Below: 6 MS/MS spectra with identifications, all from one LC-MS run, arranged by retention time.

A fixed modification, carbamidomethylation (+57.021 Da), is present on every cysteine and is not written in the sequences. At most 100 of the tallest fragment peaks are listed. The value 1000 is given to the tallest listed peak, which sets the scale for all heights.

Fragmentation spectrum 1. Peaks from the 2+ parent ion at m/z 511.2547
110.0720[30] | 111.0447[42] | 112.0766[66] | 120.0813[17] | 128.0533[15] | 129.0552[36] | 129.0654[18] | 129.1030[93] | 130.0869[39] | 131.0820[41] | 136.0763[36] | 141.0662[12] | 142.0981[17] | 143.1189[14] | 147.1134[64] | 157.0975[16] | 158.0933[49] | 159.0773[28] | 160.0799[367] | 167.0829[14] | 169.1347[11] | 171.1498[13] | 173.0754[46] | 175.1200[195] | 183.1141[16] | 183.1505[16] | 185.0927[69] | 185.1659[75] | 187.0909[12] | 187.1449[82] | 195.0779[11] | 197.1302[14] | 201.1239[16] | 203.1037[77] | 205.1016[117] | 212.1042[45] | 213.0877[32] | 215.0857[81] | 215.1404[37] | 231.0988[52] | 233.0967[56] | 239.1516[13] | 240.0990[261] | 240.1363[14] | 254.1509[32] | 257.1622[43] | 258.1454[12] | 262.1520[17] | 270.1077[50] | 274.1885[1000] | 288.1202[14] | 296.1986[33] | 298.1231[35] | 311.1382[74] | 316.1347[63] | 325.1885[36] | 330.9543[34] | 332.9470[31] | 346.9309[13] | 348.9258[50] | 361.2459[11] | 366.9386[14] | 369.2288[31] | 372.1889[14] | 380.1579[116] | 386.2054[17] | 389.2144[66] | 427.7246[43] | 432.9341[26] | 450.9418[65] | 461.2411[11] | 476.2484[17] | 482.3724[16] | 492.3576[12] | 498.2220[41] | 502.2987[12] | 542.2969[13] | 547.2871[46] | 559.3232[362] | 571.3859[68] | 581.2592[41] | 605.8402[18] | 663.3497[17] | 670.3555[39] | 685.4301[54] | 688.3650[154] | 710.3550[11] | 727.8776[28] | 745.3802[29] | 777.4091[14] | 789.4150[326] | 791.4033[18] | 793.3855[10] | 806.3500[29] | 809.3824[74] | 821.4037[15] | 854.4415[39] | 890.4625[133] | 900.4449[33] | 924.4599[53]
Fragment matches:
* 175.1200 = y1 +R
* 274.1885 = y2 +V
* 389.2144 = y3 +D
* 502.2987 = y4 +I
* 559.3232 = y5 +G
* 688.3650 = y6 +E
* 789.4150 = y7 +T
* 890.4625 = y8 +T
* 233.0967 = b2 +MT
* 158.0933 = y1-NH3
* 257.1622 = y2-NH3
* 372.1889 = y3-NH3
* 542.2969 = y5-NH3
* 670.3555 = y6-H2O
* 386.2054 = y7-H2O++
* 215.0857 = b2-H2O
* 316.1347 = b3-H2O
* 205.1016 = a2
* 185.0927 = internal-TT-H2O
* 203.1037 = internal-TT
* 213.0877 = internal-TE-H2O
* 231.0988 = internal-TE
* 270.1077 = internal-TEG-H2O
* 288.1202 = internal-TEG
What it could be:
- MTTEGIDVR (confident)
Species: Homo sapiens

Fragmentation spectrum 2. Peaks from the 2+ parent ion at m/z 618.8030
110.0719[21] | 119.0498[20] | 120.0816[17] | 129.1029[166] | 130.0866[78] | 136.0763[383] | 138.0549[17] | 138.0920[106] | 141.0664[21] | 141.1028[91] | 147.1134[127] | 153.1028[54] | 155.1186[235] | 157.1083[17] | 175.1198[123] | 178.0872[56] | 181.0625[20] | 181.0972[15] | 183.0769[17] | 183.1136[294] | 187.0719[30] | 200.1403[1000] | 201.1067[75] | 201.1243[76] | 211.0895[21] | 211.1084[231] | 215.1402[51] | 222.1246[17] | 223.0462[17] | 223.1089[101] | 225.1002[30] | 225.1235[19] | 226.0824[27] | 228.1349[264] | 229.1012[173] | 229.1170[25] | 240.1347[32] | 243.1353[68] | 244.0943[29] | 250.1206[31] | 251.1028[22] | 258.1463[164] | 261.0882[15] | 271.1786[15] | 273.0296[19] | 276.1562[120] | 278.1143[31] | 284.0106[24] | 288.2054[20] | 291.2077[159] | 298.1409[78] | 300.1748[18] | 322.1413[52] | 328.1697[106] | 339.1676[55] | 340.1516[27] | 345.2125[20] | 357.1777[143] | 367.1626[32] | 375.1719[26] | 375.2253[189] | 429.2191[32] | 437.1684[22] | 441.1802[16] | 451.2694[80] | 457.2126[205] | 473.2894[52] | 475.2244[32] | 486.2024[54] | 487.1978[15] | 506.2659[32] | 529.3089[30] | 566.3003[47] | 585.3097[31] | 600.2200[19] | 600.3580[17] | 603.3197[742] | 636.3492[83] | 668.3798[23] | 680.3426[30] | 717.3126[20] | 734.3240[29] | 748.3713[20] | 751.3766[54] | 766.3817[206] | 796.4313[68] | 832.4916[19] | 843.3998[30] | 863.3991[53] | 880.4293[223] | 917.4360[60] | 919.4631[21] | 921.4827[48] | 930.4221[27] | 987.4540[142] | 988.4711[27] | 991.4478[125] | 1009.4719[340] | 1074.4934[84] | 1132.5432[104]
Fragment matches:
* 147.1134 = y1 +K
* 276.1562 = y2 +E
* 375.2253 = y3 +V
* 506.2659 = y4 +M
* 603.3197 = y5 +P
* 766.3817 = y6 +Y
* 880.4293 = y7 +N
* 1009.4719 = y8 +E
* 228.1349 = b2 +NL
* 357.1777 = b3 +E
* 129.1029 = y1-H2O
* 130.0866 = y1-NH3
* 258.1463 = y2-H2O
* 585.3097 = y5-H2O
* 748.3713 = y6-H2O
* 863.3991 = y7-NH3
* 211.1084 = b2-NH3
* 339.1676 = b3-H2O
* 340.1516 = b3-NH3
* 200.1403 = a2
* 201.1067 = internal-PM-CO
* 201.1243 = internal-VE-CO
* 215.1402 = internal-LE-CO
* 225.1235 = internal-LE-H2O
* 226.0824 = internal-EN-H2O
* 229.1012 = internal-PM
* 229.1170 = internal-VE
* 243.1353 = internal-LE
* 244.0943 = internal-EN
* 250.1206 = internal-NY-CO
* 278.1143 = internal-NY
* 328.1697 = internal-PMV
* 457.2126 = internal-PMVE
* 136.0763 = imm(Y)
What it could be:
- NLENYPMVEK (confident)

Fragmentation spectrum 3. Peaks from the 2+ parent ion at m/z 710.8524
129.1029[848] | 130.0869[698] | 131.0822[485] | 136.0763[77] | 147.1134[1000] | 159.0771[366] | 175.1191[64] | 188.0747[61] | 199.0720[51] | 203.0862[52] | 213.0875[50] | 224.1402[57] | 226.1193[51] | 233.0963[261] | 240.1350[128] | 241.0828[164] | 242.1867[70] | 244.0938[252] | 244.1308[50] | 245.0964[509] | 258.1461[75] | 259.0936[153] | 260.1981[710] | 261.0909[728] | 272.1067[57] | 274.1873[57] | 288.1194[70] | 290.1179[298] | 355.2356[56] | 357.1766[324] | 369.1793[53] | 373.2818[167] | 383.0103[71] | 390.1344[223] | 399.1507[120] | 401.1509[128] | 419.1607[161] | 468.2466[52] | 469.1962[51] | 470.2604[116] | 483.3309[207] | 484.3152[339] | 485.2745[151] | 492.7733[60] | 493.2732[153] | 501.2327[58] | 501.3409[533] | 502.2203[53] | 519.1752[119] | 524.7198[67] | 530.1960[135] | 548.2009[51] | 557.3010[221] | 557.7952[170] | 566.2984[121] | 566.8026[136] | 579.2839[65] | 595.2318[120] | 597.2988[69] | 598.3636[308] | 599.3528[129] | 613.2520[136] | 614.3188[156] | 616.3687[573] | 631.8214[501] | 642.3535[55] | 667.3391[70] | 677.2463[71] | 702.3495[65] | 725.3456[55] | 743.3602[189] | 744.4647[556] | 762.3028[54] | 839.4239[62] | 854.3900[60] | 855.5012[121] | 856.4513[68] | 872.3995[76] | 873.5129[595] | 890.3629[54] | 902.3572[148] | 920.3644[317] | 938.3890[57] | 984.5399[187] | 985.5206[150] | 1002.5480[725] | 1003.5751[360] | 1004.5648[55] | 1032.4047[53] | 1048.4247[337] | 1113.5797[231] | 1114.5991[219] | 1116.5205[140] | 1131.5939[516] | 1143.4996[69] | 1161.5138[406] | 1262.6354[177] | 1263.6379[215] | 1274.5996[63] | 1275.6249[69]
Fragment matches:
* 147.1134 = y1 +K
* 260.1981 = y2 +I
* 373.2818 = y3 +L
* 501.3409 = y4 +Q
* 616.3687 = y5 +D
* 744.4647 = y6 +K
* 873.5129 = y7 +E
* 1002.5480 = y8 +E
* 1131.5939 = y9 +E
* 566.2984 = y9++
* 1262.6354 = y10 +M
* 631.8214 = y10++
* 667.3391 = y11++ +A
* 159.0771 = b2 +SA
* 290.1179 = b3 +M
* 419.1607 = b4 +E
* 548.2009 = b5 +E
* 677.2463 = b6 +E
* 920.3644 = b8 +KD
* 1048.4247 = b9 +Q
* 524.7198 = b9++
* 1161.5138 = b10 +L
* 1274.5996 = b11 +I
* 129.1029 = y1-H2O
* 130.0869 = y1-NH3
* 242.1867 = y2-H2O
* 483.3309 = y4-H2O
* 484.3152 = y4-NH3
* 598.3636 = y5-H2O
* 855.5012 = y7-H2O
* 984.5399 = y8-H2O
* 985.5206 = y8-NH3
* 492.7733 = y8-H2O++
* 1113.5797 = y9-H2O
* 272.1067 = b3-H2O
* 401.1509 = b4-H2O
* 530.1960 = b5-H2O
* 902.3572 = b8-H2O
* 1143.4996 = b10-H2O
* 131.0822 = a2
* 203.0862 = internal-AM
* 233.0963 = internal-ME-CO
* 240.1350 = internal-EK-H2O
* 241.0828 = internal-EE-H2O
* 244.0938 = internal-DQ
* 244.1308 = internal-KD
* 258.1461 = internal-EK
* 259.0936 = internal-EE
* 261.0909 = internal-ME
* 355.2356 = internal-QLI
* 357.1766 = internal-DQL
* 390.1344 = internal-MEE
* 470.2604 = internal-DQLI
* 485.2745 = internal-KDQL
* 501.2327 = internal-EKDQ
* 519.1752 = internal-MEEE
* 566.8026 = y9++ iso1
* 1263.6379 = y10 iso1
What it could be:
- SAMEEEKDQLIK (confident)
Species: Homo sapiens

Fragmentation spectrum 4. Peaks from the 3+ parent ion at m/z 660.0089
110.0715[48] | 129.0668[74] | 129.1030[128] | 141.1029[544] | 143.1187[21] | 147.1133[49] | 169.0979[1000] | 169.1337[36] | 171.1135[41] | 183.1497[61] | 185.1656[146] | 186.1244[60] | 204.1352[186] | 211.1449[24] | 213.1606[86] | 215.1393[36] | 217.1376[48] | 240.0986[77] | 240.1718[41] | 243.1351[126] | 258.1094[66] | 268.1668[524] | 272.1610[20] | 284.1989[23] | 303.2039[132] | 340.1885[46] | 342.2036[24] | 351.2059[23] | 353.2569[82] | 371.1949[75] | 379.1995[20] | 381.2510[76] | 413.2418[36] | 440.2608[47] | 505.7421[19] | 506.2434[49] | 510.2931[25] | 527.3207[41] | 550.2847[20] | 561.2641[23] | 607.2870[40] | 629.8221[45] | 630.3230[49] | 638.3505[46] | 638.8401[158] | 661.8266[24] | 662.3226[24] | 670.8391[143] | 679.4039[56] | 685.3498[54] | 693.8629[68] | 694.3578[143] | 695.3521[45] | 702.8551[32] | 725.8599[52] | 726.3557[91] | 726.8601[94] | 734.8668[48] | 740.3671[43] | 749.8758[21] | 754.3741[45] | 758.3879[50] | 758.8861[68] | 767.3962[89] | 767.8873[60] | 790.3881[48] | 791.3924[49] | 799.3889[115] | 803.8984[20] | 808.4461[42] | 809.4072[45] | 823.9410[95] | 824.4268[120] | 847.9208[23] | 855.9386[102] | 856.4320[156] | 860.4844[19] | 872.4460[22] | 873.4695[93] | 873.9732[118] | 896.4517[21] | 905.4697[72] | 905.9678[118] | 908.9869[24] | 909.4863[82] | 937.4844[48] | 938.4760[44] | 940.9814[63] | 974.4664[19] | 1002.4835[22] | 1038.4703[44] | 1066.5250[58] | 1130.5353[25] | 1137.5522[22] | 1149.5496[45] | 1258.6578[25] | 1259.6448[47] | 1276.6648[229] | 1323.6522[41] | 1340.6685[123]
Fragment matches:
* 147.1133 = y1 +K
* 204.1352 = y2 +G
* 303.2039 = y3 +V
* 440.2608 = y4 +H
* 872.4460 = y7 +ERM[Oxidation]
* 1130.5353 = y9 +EE
* 1340.6685 = y11 +PL
* 670.8391 = y11++
* 734.8668 = y12++ +Q
* 799.3889 = y13++ +E
* 855.9386 = y14++ +I
* 905.4697 = y15++ +V
* 940.9814 = y16++ +A
* 169.0979 = b2 +PA
* 268.1668 = b3 +V
* 381.2510 = b4 +I
* 510.2931 = b5 +E
* 638.3505 = b6 +Q
* 129.1030 = y1-H2O
* 186.1244 = y2-H2O
* 679.4039 = y6-CH4SO
* 808.4461 = y7-CH4SO
* 937.4844 = y8-CH4SO
* 1066.5250 = y9-CH4SO
* 1276.6648 = y11-CH4SO
* 1323.6522 = y11-NH3
* 638.8401 = y11-CH4SO++
* 661.8266 = y11-H2O++
* 662.3226 = y11-NH3++
* 725.8599 = y12-H2O++
* 726.3557 = y12-NH3++
* 790.3881 = y13-H2O++
* 873.4695 = y15-CH4SO++
* 896.4517 = y15-H2O++
* 908.9869 = y16-CH4SO++
* 141.1029 = a2
* 240.1718 = a3
* 353.2569 = a4
* 143.1187 = internal-AV-CO
* 171.1135 = internal-AV
* 183.1497 = internal-PL-CO
* 185.1656 = internal-VI-CO
* 211.1449 = internal-PL
* 213.1606 = internal-VI
* 215.1393 = internal-IE-CO
* 240.0986 = internal-EQ-H2O
* 243.1351 = internal-IE
* 258.1094 = internal-EQ
* 284.1989 = internal-AVI
* 340.1885 = internal-PLE
* 342.2036 = internal-VIE
* 371.1949 = internal-IEQ
* 413.2418 = internal-AVIE
* 754.3741 = internal-PLEEER
* 110.0715 = imm(H)
* 726.8601 = y12-NH3++ iso1
* 873.9732 = y15-CH4SO++ iso1
* 905.9678 = y15++ iso1
What it could be:
- PAVIEQPLEEERM[Oxidation]HVGK (confident)

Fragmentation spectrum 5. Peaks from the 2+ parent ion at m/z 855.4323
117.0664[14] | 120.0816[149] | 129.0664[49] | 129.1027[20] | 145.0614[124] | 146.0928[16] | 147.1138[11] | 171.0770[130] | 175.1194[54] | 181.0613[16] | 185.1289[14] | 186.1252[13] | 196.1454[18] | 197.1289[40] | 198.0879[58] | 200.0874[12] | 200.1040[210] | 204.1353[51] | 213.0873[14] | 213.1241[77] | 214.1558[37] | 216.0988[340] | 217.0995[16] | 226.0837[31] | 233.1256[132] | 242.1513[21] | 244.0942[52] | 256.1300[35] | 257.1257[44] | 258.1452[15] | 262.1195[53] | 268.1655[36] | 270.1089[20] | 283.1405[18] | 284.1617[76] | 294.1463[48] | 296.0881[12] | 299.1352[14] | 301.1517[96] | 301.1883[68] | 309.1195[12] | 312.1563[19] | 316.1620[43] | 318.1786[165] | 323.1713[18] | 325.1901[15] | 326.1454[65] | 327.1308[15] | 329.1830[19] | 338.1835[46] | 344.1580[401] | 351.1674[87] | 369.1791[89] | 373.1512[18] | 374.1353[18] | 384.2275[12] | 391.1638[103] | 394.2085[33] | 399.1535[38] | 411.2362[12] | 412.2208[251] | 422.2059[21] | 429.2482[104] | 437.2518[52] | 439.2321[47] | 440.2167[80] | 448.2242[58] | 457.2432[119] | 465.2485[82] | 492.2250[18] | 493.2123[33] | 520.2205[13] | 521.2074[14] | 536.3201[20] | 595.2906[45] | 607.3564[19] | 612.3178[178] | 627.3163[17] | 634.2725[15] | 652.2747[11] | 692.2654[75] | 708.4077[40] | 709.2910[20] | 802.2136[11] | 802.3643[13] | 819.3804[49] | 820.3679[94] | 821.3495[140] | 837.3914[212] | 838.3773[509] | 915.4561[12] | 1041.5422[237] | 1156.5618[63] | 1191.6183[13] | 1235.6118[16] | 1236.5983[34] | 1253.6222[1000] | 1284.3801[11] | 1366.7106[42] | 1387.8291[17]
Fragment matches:
* 175.1194 = y1 +R
* 338.1835 = y2 +Y
* 437.2518 = y3 +V
* 536.3201 = y4 +V
* 607.3564 = y5 +A
* 708.4077 = y6 +T
* 1041.5422 = y9 +GEF
* 1156.5618 = y10 +D
* 1253.6222 = y11 +P
* 627.3163 = y11++
* 1366.7106 = y12 +I
* 145.0614 = b2 +SG
* 216.0988 = b3 +A
* 344.1580 = b4 +Q
* 457.2432 = b5 +I
* 1235.6118 = y11-H2O
* 1236.5983 = y11-NH3
* 198.0879 = b3-H2O
* 326.1454 = b4-H2O
* 327.1308 = b4-NH3
* 439.2321 = b5-H2O
* 440.2167 = b5-NH3
* 117.0664 = a2
* 316.1620 = a4
* 429.2482 = a5
* 129.0664 = internal-GA
* 200.1040 = internal-AQ
* 213.0873 = internal-PD
* 214.1558 = internal-QI-CO
* 242.1513 = internal-QI
* 257.1257 = internal-GAQ
* 270.1089 = internal-PDG
* 399.1535 = internal-PDGE
* 120.0816 = imm(F)
* 217.0995 = b3 iso1
What it could be:
- SGAQIPDGEFTAVVYR (confident)
Species: Homo sapiens

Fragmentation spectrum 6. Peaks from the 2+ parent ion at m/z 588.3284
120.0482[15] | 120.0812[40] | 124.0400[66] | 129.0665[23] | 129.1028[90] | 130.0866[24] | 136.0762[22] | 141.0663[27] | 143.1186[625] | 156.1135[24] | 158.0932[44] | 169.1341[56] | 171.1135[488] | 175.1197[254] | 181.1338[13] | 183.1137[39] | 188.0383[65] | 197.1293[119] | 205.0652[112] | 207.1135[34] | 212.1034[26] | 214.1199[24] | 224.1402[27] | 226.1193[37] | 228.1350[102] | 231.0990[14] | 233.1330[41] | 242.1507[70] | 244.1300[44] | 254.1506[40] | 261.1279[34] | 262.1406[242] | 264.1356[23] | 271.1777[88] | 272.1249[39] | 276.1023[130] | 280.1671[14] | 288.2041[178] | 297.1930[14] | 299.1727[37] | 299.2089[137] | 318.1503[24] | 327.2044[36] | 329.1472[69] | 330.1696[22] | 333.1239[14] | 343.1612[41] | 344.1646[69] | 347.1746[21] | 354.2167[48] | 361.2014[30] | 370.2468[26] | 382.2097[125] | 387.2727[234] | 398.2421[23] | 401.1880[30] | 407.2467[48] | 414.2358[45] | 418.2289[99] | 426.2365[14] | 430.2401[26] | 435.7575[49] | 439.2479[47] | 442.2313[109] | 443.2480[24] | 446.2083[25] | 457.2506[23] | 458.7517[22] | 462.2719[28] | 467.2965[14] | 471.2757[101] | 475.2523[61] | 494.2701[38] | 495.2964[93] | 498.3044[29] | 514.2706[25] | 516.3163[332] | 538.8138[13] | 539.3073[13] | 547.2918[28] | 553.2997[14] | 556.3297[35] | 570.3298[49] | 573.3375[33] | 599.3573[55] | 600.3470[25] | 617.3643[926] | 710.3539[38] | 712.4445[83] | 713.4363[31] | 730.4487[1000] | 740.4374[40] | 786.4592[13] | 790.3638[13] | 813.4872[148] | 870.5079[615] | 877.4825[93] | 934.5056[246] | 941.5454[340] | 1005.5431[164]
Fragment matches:
* 175.1197 = y1 +R
* 288.2041 = y2 +L
* 387.2727 = y3 +V
* 516.3163 = y4 +E
* 617.3643 = y5 +T
* 730.4487 = y6 +L
* 877.4825 = y7 +M[Oxidation]
* 439.2479 = y7++
* 934.5056 = y8 +G
* 1005.5431 = y9 +A
* 171.1135 = b2 +GL
* 242.1507 = b3 +A
* 299.1727 = b4 +G
* 446.2083 = b5 +M[Oxidation]
* 158.0932 = y1-NH3
* 271.1777 = y2-NH3
* 370.2468 = y3-NH3
* 498.3044 = y4-H2O
* 599.3573 = y5-H2O
* 712.4445 = y6-H2O
* 813.4872 = y7-CH4SO
* 407.2467 = y7-CH4SO++
* 430.2401 = y7-H2O++
* 870.5079 = y8-CH4SO
* 458.7517 = y8-H2O++
* 941.5454 = y9-CH4SO
* 494.2701 = y9-H2O++
* 224.1402 = b3-H2O
* 382.2097 = b5-CH4SO
* 495.2964 = b6-CH4SO
* 143.1186 = a2
* 556.3297 = p-CH4SO++
* 129.0665 = internal-AG
* 205.0652 = internal-GM[Oxidation]
* 231.0990 = internal-TE
* 233.1330 = internal-M[Oxidation]L-CO
* 261.1279 = internal-M[Oxidation]L
* 276.1023 = internal-AGM[Oxidation]
* 318.1503 = internal-GM[Oxidation]L
* 330.1696 = internal-TEV
What it could be:
- GLAGM[Oxidation]LTEVLR (confident)
Species: Homo sapiens

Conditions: Sample species: Homo sapiens. How were the ions fragmented? By HCD.